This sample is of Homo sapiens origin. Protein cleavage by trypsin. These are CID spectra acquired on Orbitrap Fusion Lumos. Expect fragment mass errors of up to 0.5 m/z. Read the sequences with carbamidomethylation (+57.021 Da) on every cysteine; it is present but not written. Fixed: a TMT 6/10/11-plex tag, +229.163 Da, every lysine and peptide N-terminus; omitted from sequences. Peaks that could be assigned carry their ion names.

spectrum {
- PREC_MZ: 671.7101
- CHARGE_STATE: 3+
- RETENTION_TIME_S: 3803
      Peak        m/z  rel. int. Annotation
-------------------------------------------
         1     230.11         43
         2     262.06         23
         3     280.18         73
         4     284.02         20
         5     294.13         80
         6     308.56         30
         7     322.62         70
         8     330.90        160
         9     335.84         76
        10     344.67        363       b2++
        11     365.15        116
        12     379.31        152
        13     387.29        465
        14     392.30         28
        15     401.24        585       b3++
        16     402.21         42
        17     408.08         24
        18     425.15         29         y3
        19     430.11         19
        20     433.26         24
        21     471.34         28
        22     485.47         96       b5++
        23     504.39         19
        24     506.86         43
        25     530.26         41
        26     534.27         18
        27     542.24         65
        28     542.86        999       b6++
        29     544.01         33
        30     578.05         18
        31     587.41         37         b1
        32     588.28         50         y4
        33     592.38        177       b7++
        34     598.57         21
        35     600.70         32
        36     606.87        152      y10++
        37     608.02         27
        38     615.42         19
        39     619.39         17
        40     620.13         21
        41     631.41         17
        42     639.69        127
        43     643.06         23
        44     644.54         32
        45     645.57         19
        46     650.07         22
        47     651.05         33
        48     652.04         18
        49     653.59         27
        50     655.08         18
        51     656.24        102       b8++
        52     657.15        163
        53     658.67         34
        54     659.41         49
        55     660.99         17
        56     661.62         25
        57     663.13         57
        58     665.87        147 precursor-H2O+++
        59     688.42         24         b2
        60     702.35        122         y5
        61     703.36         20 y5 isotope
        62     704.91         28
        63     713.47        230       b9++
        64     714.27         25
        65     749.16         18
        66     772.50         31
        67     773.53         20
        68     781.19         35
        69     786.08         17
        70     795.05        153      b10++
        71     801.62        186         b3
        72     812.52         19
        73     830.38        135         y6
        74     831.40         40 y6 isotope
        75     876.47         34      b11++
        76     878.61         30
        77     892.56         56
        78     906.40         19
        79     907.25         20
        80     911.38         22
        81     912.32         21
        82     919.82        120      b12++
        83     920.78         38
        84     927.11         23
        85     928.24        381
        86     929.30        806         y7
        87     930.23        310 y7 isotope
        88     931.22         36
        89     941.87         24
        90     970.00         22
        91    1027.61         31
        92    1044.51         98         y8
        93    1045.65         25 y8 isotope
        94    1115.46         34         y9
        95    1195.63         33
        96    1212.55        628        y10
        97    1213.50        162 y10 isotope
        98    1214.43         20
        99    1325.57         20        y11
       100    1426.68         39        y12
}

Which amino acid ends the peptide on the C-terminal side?
That is arginine (R).

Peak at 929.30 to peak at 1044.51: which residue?
A residue mass of 115.03, that of aspartate (D), matches the observed gap of 115.21.

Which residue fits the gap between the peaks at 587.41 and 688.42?
A gap of 101.01 fits threonine (T), residue mass 101.05.

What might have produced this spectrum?
1) KTLPADVQNYYSR [0.99]

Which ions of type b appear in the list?
b1, b2, b3, b5, b6, b7, b8, b9, b10, b11 and b12.